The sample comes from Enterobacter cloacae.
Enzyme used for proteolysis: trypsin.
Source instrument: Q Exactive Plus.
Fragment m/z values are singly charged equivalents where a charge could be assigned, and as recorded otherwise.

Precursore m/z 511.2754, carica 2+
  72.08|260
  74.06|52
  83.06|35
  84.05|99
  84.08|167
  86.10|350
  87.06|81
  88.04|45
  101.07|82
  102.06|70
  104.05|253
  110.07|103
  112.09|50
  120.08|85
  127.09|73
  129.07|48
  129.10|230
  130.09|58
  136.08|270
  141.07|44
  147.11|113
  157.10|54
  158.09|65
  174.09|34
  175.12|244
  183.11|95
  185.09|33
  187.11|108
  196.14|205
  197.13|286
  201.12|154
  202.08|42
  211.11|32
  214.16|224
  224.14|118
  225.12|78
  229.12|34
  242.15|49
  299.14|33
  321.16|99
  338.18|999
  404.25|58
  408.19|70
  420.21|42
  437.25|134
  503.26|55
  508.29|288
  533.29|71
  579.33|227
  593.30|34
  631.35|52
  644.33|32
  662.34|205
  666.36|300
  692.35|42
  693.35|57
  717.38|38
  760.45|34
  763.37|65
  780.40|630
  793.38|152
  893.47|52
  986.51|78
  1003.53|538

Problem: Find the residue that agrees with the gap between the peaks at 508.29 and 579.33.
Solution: A gap of 71.04 fits alanine (A), residue mass 71.04.

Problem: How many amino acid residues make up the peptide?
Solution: Number of residues: 9.

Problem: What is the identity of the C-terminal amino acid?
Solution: Arginine (R).

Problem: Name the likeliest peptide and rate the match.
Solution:
1) QLNSAAVYR	almost certain

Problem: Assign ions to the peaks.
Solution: 72.08 = Imm-V, 84.05 = Imm-Q-NH3, 86.10 = Imm-L/I, 87.06 = Imm-N, 101.07 = a1, 112.09 = Imm-R-NH3, 136.08 = Imm-Y, 158.09 = y1-NH3, 174.09 = int(NS-CO), 175.12 = y1, 202.08 = int(NS), 214.16 = a2, 224.14 = b2-H2O, 225.12 = b2-NH3, 242.15 = b2, 321.16 = y2-NH3, 338.18 = y2, 437.25 = y3, 508.29 = y4, 579.33 = y5, 666.36 = y6, 763.37 = y7-NH3, 780.40 = y7

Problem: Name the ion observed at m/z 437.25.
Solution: The annotation at m/z 437.25 is y3, which stands for the last 3 residues (VYR), charge 1+.

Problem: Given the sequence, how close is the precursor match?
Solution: By calculation the m/z is 511.2749, which means an error of +1.0 ppm.